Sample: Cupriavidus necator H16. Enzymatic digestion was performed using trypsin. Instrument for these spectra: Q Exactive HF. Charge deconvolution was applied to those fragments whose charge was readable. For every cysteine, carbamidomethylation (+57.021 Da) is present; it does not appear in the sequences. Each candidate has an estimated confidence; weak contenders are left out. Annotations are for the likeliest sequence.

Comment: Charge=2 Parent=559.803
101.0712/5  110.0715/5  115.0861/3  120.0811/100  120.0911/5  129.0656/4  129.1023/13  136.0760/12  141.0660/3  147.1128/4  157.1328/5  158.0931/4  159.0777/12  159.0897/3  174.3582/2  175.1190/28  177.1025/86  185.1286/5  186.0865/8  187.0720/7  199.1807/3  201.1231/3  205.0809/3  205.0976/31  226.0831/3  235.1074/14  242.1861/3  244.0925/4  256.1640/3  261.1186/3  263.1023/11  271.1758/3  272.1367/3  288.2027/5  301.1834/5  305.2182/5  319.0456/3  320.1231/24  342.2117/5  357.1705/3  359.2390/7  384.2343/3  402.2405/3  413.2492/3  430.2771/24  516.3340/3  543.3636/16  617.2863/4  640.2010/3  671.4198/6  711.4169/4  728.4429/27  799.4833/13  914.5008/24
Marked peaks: 175.1190: y1+ +R, 288.2027: y2+ +L, 359.2390: y3+ +A, 430.2771: y4+ +A, 543.3636: y5+ +I, 671.4198: y6+ +Q, 728.4429: y7+ +G, 799.4833: y8+ +A, 914.5008: y9+ +D, 205.0976: b2+ +GF, 320.1231: b3+ +D, 158.0931: y1-NH3+, 271.1758: y2-NH3+, 342.2117: y3-NH3+, 413.2492: y4-NH3+, 711.4169: y7-NH3+, 177.1025: a2+, 129.0656: internal-AG, 157.1328: internal-IA-CO, 159.0777: internal-DA-CO, 185.1286: internal-IA, 186.0865: internal-GQ, 187.0720: internal-DA, 235.1074: internal-FD-CO, 244.0925: internal-DAG, 256.1640: internal-IAA, 263.1023: internal-FD, 101.0712: immonium Q, 120.0811: immonium F
Candidate: GFDAGQIAALR
Conf.: 0.99
Modified residues: none
Share of listed intensity explained: 83%
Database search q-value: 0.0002
From protein: Acyl-[acyl-carrier-protein]--UDP-N-acetylglucosamine O-acyltransferase (lpxA, Q0KA28)
Species: Cupriavidus necator